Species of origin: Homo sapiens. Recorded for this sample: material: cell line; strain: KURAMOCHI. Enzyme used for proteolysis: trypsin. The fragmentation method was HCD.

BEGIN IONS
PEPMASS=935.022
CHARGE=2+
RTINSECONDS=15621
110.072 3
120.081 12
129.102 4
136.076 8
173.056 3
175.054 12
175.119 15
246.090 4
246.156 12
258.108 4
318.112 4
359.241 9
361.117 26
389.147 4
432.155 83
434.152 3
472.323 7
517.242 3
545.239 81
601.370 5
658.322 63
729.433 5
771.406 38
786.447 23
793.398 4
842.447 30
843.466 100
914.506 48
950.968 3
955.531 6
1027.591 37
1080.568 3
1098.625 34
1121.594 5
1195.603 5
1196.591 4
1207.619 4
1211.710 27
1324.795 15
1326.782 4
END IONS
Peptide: [+43.0058]-MADAIILAIAGGQELLAR
Match confidence: confident
Formula: C81H141N23O25S; Cleavages seen: 16 of 17; Order taken from the database: G12-Q13
Labelled peaks: 175.119 y1 +R | 246.156 y2 +A | 359.241 y3 +L | 472.323 y4 +L | 601.370 y5 +E | 786.447 y7 +GQ | 843.466 y8 +G | 914.506 y9 +A | 1027.591 y10 +I | 1098.625 y11 +A | 1211.710 y12 +L | 1324.795 y13 +I | 175.054 b1 +[+43.0058]-M | 246.090 b2 +A | 361.117 b3 +D | 432.155 b4 +A | 545.239 b5 +I | 658.322 b6 +I | 771.406 b7 +L | 842.447 b8 +A | 955.531 b9 +I | 517.242 a5 | 258.108 int QE